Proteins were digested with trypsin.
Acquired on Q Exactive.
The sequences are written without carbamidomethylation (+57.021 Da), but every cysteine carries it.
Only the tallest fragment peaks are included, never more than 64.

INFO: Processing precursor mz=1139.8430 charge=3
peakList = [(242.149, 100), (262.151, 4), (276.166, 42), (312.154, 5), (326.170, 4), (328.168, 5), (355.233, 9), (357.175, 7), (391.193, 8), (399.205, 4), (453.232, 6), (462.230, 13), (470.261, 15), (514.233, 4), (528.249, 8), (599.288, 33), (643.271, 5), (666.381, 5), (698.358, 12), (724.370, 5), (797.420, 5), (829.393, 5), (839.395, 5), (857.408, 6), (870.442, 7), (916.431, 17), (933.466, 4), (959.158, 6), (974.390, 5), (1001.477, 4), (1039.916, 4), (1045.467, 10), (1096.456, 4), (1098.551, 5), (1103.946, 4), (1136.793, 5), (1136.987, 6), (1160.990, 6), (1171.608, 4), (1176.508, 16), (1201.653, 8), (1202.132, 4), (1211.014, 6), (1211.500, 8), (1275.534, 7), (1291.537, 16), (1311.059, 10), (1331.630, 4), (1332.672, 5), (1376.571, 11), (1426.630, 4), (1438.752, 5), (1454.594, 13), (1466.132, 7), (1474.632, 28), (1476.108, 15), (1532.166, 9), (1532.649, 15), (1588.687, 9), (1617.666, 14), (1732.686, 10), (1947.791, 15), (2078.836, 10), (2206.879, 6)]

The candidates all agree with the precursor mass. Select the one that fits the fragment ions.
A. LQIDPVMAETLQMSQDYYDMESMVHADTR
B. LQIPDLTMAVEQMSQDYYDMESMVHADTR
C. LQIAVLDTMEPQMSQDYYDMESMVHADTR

The answer is A. Matched ions (b and y): 31 for A, 23 for B and 23 for C.

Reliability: confident
Ions assigned:
242.149  b(2)
276.166  y(2)
312.154  int DPV
326.170  int IDP
328.168  int PVM
355.233  b(3)
357.175  int QID
391.193  y(3)
399.205  int PVMA
453.232  b(4)-NH3
462.230  y(4)
470.261  b(4)
514.233  y(9)-H2O(2+)
528.249  int PVMAE
599.288  y(5)
666.381  b(6)
698.358  y(6)
797.420  b(7)
829.393  y(7)
916.431  y(8)
974.390  y(16)(2+)
1039.916  y(17)(2+)
1045.467  y(9)
1098.551  b(10)
1103.946  y(18)(2+)
1176.508  y(10)
1211.014  y(20)(2+)
1275.534  y(21)(2+)
1291.537  y(11)
1311.059  y(22)(2+)
1376.571  y(23)(2+)
1454.594  y(12)
1466.132  y(25)-NH3(2+)
1474.632  y(25)(2+)
1588.687  y(27)(2+)
1617.666  y(13)
1732.686  y(14)
1947.791  y(16)
2078.836  y(17)
2206.879  y(18)